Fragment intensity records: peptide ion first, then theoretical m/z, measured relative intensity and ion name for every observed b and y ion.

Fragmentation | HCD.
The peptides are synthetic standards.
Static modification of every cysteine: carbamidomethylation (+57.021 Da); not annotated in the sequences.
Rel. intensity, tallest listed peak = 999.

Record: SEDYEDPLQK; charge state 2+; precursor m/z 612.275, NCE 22
147.113 → 158 [y1]
217.082 → 813 [b2]
275.171 → 74 [y2]
332.109 → 521 [b3]
388.255 → 14 [y3]
446.724 → 17 [y7++]
485.308 → 386 [y4]
495.172 → 126 [b4]
504.238 → 73 [y8++]
568.759 → 35 [y9++]
600.335 → 374 [y5]
624.215 → 116 [b5]
729.378 → 486 [y6]
739.242 → 119 [b6]
836.294 → 4 [b7]
892.441 → 330 [y7]
949.379 → 38 [b8]
1007.468 → 999 [y8]
1077.437 → 96 [b9]
1136.511 → 4 [y9]

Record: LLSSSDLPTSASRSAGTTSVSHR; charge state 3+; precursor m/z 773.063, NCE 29
175.119 → 65 [y1]
227.175 → 259 [b2]
314.207 → 80 [b3]
603.298 → 53 [b6]
658.837 → 32 [y13++]
686.358 → 33 [y6]
716.383 → 43 [b7]
801.403 → 791 [y16++]
857.945 → 195 [y17++]
915.459 → 128 [y18++]
915.464 → 128 [y9]
958.975 → 178 [y19++]
959.989 → 134 [b20++]
1002.491 → 284 [y20++]
1002.496 → 284 [y10]
1003.505 → 171 [b21++]
1046.007 → 999 [y21++]
1102.549 → 46 [y22++]

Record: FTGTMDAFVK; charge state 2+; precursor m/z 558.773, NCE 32
147.113 → 217 [y1]
246.181 → 100 [y2]
249.123 → 256 [b2]
393.250 → 123 [y3]
464.287 → 149 [y4]
579.314 → 163 [y5]
710.354 → 201 [y6]
811.402 → 112 [y7]
868.423 → 999 [y8]
969.471 → 318 [y9]

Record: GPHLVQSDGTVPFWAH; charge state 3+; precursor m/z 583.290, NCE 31
155.081 → 7 [b2]
156.077 → 329 [y1]
227.114 → 220 [y2]
252.650 → 3 [b5++]
292.140 → 69 [b3]
316.679 → 5 [b6++]
329.161 → 615 [y5++]
360.195 → 5 [b7++]
378.695 → 36 [y6++]
405.224 → 116 [b4]
413.193 → 254 [y3]
417.709 → 45 [b8++]
496.743 → 61 [b10++]
504.293 → 169 [b5]
546.278 → 9 [b11++]
560.262 → 157 [y4]
632.352 → 124 [b6]
657.314 → 999 [y5]
719.383 → 46 [b7]
756.383 → 61 [y6]
834.410 → 55 [b8]
857.430 → 11 [y7]
891.432 → 65 [b9]
914.452 → 24 [y8]
992.480 → 185 [b10]
1091.548 → 50 [b11]
1116.511 → 6 [y10]

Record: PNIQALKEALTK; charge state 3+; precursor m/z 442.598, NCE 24
147.113 → 150 [y1]
212.103 → 187 [b2]
248.160 → 106 [y2]
325.187 → 87 [b3]
345.213 → 65 [y6++]
361.245 → 18 [y3]
401.755 → 44 [y7++]
432.282 → 68 [y4]
447.756 → 28 [b8++]
453.246 → 67 [b4]
483.274 → 31 [b9++]
501.303 → 147 [y9++]
524.283 → 175 [b5]
539.816 → 28 [b10++]
557.845 → 449 [y10++]
561.324 → 216 [y5]
590.340 → 41 [b11++]
614.867 → 999 [y11++]
637.367 → 125 [b6]
689.419 → 173 [y6]
802.503 → 39 [y7]
873.540 → 62 [y8]
1001.599 → 36 [y9]

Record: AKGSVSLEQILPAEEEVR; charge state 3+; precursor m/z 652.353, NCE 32
175.119 → 48 [y1]
200.139 → 19 [b2]
274.187 → 55 [y2]
386.714 → 25 [b8++]
403.230 → 11 [y3]
415.206 → 235 [y7++]
443.261 → 22 [b5]
450.743 → 50 [b9++]
471.748 → 24 [y8++]
507.285 → 24 [b10++]
530.293 → 11 [b6]
532.273 → 41 [y4]
643.377 → 43 [b7]
661.315 → 73 [y5]
732.352 → 89 [y6]
772.420 → 61 [b8]
829.405 → 999 [y7]
900.479 → 215 [b9]
942.489 → 95 [y8]
942.507 → 95 [y17++]
1013.563 → 163 [b10]
1055.573 → 31 [y9]
1126.647 → 34 [b11]

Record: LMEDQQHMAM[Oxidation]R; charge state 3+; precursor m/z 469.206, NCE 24
245.132 → 92 [b2]
322.154 → 14 [y2]
393.191 → 34 [y3]
441.692 → 16 [b7++]
459.208 → 44 [y7++]
516.721 → 126 [y8++]
524.232 → 51 [y4]
581.242 → 999 [y9++]
646.763 → 693 [y10++]
661.291 → 50 [y5]

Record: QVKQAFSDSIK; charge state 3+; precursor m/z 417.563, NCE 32
147.113 → 457 [y1]
228.134 → 32 [b2]
242.648 → 12 [b4++]
260.197 → 184 [y2]
275.148 → 18 [y5++]
278.166 → 10 [b5++]
347.229 → 354 [y3]
348.682 → 19 [y6++]
351.700 → 12 [b6++]
356.229 → 96 [b3]
462.256 → 223 [y4]
484.288 → 27 [b4]
496.246 → 10 [b9++]
512.277 → 52 [y9++]
549.288 → 999 [y5]
555.325 → 50 [b5]
561.811 → 8 [y10++]
696.356 → 217 [y6]
702.393 → 19 [b6]
767.393 → 115 [y7]
895.452 → 38 [y8]

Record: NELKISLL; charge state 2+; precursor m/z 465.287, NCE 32
132.102 → 999 [y1]
244.093 → 507 [b2]
245.186 → 218 [y2]
332.218 → 49 [y3]
357.177 → 209 [b3]
445.302 → 24 [y4]
485.272 → 18 [b4]
573.397 → 344 [y5]
598.356 → 93 [b5]
685.388 → 234 [b6]
686.481 → 275 [y6]
798.472 → 38 [b7]
815.524 → 21 [y7]

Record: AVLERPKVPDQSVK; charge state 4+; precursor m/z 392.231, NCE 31
147.113 → 529 [y1]
171.113 → 232 [b2]
246.181 → 77 [y2]
333.213 → 139 [y3]
337.179 → 821 [y6++]
369.217 → 27 [b10+++]
386.714 → 25 [y7++]
428.242 → 16 [y11+++]
461.272 → 229 [y4]
465.937 → 294 [y12+++]
498.959 → 41 [y13+++]
499.287 → 55 [y9++]
553.322 → 48 [b10++]
576.299 → 254 [y5]
617.351 → 570 [b11++]
641.859 → 241 [y11++]
673.352 → 999 [y6]
698.401 → 239 [y12++]
710.401 → 20 [b13++]
772.420 → 50 [y7]
893.557 → 23 [b8]

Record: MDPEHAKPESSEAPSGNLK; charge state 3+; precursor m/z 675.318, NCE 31
147.113 → 203 [y1]
247.075 → 314 [b2]
260.197 → 57 [y2]
308.177 → 254 [y6++]
431.261 → 74 [y4]
608.296 → 221 [y12++]
610.229 → 58 [b5]
615.346 → 999 [y6]
669.785 → 119 [b12++]
672.344 → 121 [y13++]
681.266 → 131 [b6]
686.383 → 338 [y7]
705.304 → 156 [b13++]
707.862 → 110 [y14++]
776.392 → 463 [y15++]
809.361 → 79 [b7]
815.426 → 168 [y8]
840.913 → 135 [y16++]
882.878 → 87 [b17++]
889.439 → 507 [y17++]
902.458 → 142 [y9]
946.953 → 66 [y18++]
989.490 → 207 [y10]
1215.585 → 300 [y12]

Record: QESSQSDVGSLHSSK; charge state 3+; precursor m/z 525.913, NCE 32
147.113 → 58 [y1]
229.622 → 28 [y4++]
234.145 → 42 [y2]
258.108 → 74 [b2]
286.164 → 21 [y5++]
321.177 → 184 [y3]
329.680 → 67 [y6++]
345.140 → 23 [b3]
358.190 → 209 [y7++]
407.725 → 220 [y8++]
432.173 → 38 [b4]
458.236 → 221 [y4]
465.238 → 77 [y9++]
508.754 → 250 [y10++]
560.231 → 39 [b5]
571.320 → 100 [y5]
572.783 → 67 [y11++]
616.299 → 81 [y12++]
658.352 → 167 [y6]
659.815 → 145 [y13++]
715.373 → 999 [y7]
762.290 → 126 [b7]
814.442 → 252 [y8]
929.469 → 121 [y9]
1016.501 → 161 [y10]
1144.559 → 15 [y11]

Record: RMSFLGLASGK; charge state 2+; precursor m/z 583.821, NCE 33
147.113 → 508 [y1]
204.134 → 820 [y2]
288.149 → 16 [b2]
291.166 → 999 [y3]
318.170 → 13 [b5++]
346.681 → 61 [b6++]
362.203 → 456 [y4]
375.181 → 26 [b3]
403.223 → 115 [b7++]
438.742 → 41 [b8++]
440.250 → 6 [y9++]
475.287 → 59 [y5]
482.258 → 25 [b9++]
510.768 → 9 [b10++]
522.249 → 108 [b4]
532.309 → 171 [y6]
635.333 → 196 [b5]
645.393 → 53 [y7]
692.355 → 616 [b6]
792.461 → 18 [y8]
805.439 → 548 [b7]
876.476 → 546 [b8]
879.493 → 63 [y9]
963.508 → 323 [b9]
1010.534 → 48 [y10]
1020.530 → 254 [b10]

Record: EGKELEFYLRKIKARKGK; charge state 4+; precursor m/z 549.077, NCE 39
147.113 → 999 [y1]
187.071 → 190 [b2]
187.127 → 50 [y5+++]
204.134 → 97 [y2]
279.150 → 73 [b5++]
315.166 → 165 [b3]
332.229 → 86 [y3]
400.777 → 64 [y7++]
444.209 → 121 [b4]
454.302 → 87 [y11+++]
503.324 → 111 [y12+++]
546.339 → 118 [y13+++]
559.367 → 277 [y5]
584.033 → 71 [y14+++]
599.417 → 206 [y10++]
627.047 → 75 [y15+++]
680.949 → 432 [y11++]
683.065 → 117 [b17+++]
687.462 → 253 [y6]
754.483 → 684 [y12++]
800.547 → 99 [y7]
819.004 → 457 [y13++]
875.546 → 182 [y14++]